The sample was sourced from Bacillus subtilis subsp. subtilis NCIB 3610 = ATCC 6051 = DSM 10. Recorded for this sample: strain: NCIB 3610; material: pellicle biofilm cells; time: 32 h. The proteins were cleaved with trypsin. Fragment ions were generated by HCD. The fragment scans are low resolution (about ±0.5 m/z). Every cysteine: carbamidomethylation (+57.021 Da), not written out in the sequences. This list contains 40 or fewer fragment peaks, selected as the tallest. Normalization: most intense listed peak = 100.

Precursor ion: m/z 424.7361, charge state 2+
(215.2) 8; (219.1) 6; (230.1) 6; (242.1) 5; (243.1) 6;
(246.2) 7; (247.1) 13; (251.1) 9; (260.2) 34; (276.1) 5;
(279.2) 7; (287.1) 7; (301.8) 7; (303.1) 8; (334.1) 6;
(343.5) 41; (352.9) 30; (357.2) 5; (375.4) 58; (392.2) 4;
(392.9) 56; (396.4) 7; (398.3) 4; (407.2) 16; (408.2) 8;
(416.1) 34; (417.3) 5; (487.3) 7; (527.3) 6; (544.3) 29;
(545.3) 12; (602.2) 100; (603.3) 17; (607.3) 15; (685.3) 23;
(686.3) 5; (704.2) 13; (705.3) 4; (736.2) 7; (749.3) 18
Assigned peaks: [(303.1, "y2 +KR"), (602.2, "y5 +GEL"), (301.8, "y5^2"), (749.3, "y6 +M(ox)"), (375.4, "y6^2"), (247.1, "b2 +VM(ox)"), (398.3, "y3-H2O"), (527.3, "y4-H2O"), (219.1, "a2"), (276.1, "a3"), (603.3, "y5 13C")]
Assignment: VM(ox)GELKR, probability 99%
PTMs: oxidation on M2
Molecular formula: C35H65N11O11S
Calculated monoisotopic mass: 847.4586 Da
Precursor error: -1.1 ppm
Matched intensity: 37%
Protein match: Negative regulator of genetic competence ClpC/MecB (clpC, P37571)
Precursor neutral mass: 847.458 Da
Residues the ladder does not order: G3-L5, K6-R7